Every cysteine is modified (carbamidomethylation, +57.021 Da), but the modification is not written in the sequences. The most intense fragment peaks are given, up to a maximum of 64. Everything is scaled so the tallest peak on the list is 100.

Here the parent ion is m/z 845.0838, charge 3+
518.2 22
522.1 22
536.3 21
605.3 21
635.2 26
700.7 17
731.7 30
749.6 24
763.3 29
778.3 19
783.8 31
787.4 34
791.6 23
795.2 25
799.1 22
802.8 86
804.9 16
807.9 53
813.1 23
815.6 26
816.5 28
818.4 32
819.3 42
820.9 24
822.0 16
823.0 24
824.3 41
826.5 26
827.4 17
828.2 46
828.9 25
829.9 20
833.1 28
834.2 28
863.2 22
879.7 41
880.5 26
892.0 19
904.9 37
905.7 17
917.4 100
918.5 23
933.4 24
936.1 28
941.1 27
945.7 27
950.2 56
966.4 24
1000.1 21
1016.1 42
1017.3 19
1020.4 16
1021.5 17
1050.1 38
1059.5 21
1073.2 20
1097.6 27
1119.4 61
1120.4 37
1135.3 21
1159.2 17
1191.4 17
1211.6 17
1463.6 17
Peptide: (ac)-MNFTVGFKPLLGDAHNMDNLEK
Estimated confidence: 90%
Other possibilities: none found
PTMs: acetylation on the N-terminus; Theoretical neutral mass: 2532.2141 Da; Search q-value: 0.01; Neutral mass: 2532.230 Da
Peak identities:
b4-H2O: 518.2
b4: 536.3
b5: 635.2
y19+++: 700.7
b13++: 731.7
y20+++ or y6: 749.6
y14++: 783.8
y21+++: 787.4
y7: 863.2
y17++: 950.2
b18++: 1016.1
y19++: 1050.1
b19++: 1073.2

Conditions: Cleaved with trypsin. The spectra were recorded with CID fragmentation. Low-resolution MS/MS; allow 0.5 m/z on fragment masses.